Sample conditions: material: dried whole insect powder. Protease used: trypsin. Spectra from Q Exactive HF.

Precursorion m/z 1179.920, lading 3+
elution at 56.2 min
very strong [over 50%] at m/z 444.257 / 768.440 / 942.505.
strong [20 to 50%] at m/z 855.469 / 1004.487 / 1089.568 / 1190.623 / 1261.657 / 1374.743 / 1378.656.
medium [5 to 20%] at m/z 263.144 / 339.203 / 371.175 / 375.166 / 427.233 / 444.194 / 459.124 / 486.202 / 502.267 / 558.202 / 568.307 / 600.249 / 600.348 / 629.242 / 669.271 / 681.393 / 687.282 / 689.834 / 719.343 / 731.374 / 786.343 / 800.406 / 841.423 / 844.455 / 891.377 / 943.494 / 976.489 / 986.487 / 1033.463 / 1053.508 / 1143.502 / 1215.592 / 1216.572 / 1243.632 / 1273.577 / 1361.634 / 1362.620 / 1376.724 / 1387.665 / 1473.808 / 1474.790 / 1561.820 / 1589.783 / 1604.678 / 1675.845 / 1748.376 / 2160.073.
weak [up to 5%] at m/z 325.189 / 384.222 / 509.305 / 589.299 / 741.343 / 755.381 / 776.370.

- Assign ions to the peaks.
  PAGV internal = 325.189, PAGL internal = 339.203, b4-H2O+ = 371.175, PNY internal = 375.166, y4-NH3+ = 427.233, y4+ = 444.257, PLC[Carbamidomethyl]D internal = 486.202, b5+ = 502.267, b6+ = 589.299, PLC[Carbamidomethyl]DN internal = 600.249, y6+ = 600.348, PLC[Carbamidomethyl]DNS internal = 687.282, b8+ = 731.374, y8+ = 768.440, b9+ = 844.455, y9+ = 855.469, y10+ = 942.505, a10+ = 976.489, b10-H2O+ = 986.487, b10+ = 1004.487, y11+ = 1089.568, y12+ = 1190.623, b12+ = 1215.592, y13-H2O+ = 1243.632, y13+ = 1261.657, b13-NH3+ = 1361.634, y14+ = 1374.743, b13+ = 1378.656, y15+ = 1473.808, y21+ = 2160.073

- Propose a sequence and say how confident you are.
  YPAGLSAALC[Carbamidomethyl]PNYPLC[Carbamidomethyl]DNSVIATFSSPAGVPATR
Chance of being right: 99%

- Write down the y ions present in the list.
  y4, y6, y8, y9, y10, y11, y12, y13, y14, y15 and y21.

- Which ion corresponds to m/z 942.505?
  The ion observed at m/z 942.505 is y10+. It represents the last 10 residues (SSPAGVPATR), charge 1+.